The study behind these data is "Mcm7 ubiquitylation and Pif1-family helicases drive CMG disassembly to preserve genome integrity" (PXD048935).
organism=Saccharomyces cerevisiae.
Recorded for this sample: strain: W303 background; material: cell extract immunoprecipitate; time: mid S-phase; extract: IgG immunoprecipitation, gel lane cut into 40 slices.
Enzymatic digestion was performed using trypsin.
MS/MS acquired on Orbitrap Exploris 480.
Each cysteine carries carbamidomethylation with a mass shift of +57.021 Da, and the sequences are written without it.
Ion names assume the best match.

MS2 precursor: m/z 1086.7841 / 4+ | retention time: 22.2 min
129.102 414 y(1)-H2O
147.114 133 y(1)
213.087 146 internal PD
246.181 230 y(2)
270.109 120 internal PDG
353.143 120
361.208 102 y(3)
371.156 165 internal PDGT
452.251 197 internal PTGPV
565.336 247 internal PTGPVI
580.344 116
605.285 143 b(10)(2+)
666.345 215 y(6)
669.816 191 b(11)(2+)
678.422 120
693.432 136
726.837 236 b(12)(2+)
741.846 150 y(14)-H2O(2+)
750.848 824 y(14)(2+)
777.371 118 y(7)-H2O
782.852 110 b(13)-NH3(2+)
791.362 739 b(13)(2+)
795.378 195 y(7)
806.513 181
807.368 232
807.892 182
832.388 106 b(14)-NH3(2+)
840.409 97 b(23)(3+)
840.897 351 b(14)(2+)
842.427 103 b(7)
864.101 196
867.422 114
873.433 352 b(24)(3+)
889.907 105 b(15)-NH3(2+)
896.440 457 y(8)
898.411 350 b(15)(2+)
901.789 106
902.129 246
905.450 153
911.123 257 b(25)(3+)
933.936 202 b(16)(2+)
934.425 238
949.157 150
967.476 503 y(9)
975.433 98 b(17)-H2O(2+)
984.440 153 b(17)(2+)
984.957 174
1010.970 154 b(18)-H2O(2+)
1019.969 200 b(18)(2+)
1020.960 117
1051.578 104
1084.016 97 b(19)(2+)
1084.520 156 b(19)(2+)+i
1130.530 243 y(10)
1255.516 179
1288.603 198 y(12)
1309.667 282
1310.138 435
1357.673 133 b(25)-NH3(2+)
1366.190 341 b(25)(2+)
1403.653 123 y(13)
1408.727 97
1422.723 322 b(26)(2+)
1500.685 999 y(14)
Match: KLTQNQEHTEENEVDATAKPTGPVILPDGTYATESAFDVK (secure)
Modified residues: none | Monoisotopic mass: 4343.1081 Da | Precursor mass error: -0.2 ppm | Backbone bonds with an ion: 25 of 39 | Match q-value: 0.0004 | Protein: Coatomer subunit beta (SEC26, P41810) | Residues: 496-535 | Precursor neutral mass: 4343.107 Da